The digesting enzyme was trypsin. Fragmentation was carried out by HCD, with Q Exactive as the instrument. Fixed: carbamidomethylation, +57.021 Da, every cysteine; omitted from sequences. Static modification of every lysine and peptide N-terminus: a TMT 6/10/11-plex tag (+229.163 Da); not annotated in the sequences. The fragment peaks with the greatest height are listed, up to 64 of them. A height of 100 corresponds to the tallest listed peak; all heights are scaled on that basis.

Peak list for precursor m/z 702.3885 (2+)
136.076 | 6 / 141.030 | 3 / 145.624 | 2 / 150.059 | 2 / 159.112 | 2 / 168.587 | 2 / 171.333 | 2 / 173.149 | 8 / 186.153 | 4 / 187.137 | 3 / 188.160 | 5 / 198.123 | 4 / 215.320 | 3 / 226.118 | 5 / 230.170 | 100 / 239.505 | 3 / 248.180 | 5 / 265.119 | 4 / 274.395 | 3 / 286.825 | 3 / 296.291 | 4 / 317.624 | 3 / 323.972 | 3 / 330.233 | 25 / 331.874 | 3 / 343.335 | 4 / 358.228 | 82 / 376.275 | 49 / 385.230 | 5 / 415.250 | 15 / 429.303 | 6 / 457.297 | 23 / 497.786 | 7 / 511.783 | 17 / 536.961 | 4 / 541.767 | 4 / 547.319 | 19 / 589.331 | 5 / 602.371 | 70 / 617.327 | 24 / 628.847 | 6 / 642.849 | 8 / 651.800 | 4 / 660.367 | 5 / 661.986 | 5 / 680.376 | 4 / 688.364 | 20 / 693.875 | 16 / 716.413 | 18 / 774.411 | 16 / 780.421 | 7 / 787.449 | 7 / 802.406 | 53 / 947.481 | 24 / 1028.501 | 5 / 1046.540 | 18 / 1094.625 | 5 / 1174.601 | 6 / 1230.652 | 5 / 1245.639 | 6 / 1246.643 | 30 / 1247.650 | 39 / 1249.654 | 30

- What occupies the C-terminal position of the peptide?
  K, that is, lysine.

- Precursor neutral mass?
  Neutral mass: 1402.762 Da; formula: (m/z − 1.00728) × 2.

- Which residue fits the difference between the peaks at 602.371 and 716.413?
  The spacing of 114.042 matches asparagine (N), whose residue mass is 114.043.

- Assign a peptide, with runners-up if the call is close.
  QVCANPEK
Reliability: 0.99

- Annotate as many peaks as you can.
  tag ion 230.17, b1 358.23, y3 602.37, b5 802.41, y1 376.28, a1 330.23, y6 947.48, b3 617.33, b2 457.30, b4 688.36, y4 716.41, y7 1046.54, prec-17^2 693.88, a5 774.41, y5 787.45, a2 429.30, b7 1028.50, a3 589.33, a4 660.37

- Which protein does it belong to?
  C-C motif chemokine 5 (CCL5, P13501), residues 71 to 78.

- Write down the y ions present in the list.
  y1, y3, y4, y5, y6 and y7.